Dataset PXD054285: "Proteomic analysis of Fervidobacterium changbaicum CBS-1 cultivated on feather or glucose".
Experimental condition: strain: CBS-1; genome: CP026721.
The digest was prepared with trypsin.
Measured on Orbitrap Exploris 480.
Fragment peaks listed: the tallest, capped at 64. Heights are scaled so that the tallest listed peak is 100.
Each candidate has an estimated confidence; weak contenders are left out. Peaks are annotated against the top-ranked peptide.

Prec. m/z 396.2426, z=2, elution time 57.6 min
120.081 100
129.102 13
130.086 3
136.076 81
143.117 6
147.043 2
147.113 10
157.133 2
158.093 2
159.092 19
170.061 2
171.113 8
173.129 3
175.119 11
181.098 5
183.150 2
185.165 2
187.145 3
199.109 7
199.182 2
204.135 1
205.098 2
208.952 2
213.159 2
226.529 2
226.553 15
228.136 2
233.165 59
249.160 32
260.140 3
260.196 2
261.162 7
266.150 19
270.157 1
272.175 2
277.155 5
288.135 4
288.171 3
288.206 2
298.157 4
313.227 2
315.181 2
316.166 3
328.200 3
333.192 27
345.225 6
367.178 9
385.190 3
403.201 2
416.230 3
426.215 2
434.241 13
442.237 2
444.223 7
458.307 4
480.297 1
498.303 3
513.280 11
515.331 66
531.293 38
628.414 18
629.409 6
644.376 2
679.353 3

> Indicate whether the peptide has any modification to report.
No modifications to list.

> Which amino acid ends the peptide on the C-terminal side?
Residue: arginine (R).

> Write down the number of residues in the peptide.
7 residues long.

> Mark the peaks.
136.076 (immonium Y), 158.093 (y1-17), 175.119 (y1), 228.136 (internal GLG), 249.160 (a2), 277.155 (b2), 288.206 (y2), 316.166 (b3-18), 328.200 (y3-17), 345.225 (y3), 458.307 (y4), 498.303 (y5-17), 515.331 (y5), 628.414 (y6)

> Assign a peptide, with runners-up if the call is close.
1. YLGLGIR, confident, 99%

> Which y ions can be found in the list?
y1, y2, y3, y4, y5 and y6.

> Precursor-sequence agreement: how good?
The computed m/z is 396.2423; the error is therefore +0.7 ppm.

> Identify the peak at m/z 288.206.
The peak at m/z 288.206 is assigned to y2, which represents the last 2 residues (IR), charge 1+.

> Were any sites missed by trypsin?
No missed cleavages.